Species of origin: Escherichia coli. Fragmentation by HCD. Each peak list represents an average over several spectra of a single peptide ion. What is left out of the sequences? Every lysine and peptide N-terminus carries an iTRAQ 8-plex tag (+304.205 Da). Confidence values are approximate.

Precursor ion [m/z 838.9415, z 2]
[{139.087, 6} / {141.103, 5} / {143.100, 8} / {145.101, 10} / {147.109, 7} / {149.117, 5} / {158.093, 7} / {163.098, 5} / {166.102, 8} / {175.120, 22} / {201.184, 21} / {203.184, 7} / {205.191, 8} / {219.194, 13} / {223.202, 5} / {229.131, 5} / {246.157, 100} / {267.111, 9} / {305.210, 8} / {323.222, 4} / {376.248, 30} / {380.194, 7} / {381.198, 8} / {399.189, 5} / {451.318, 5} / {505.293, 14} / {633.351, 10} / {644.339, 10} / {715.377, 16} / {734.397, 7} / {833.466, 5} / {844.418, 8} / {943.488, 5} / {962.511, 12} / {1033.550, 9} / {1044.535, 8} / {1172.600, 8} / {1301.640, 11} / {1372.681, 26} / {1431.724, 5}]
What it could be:
- AEQTVEAPSVDAR, 99%
Modified residues: only the fixed ones | Molecular formula: C63[13C]7H117N20[15N]O26 | Calculated monoisotopic mass: 1675.8684 Da | Intensity explained: 65% | Source protein: D-alanyl-D-alanine carboxypeptidase DacC (dacC, P08506) | Position in protein: 28-40 | Organism: Escherichia coli | Order not fixed by the main ion series: P8-D11
Ions assigned:
- 158.09: y1-NH3
- 175.12: y1
- 229.13: y2-NH3
- 246.16: y2
- 305.21: intact tag
- 376.25: b1
- 399.19: internal PSVD
- 505.29: b2
- 633.35: b3
- 644.34: y6
- 715.38: y7
- 734.40: b4
- 833.47: b5
- 844.42: y8
- 943.49: y9
- 962.51: b6
- 1033.55: b7
- 1044.54: y10
- 1172.60: y11
- 1301.64: y12
- 1431.72: b11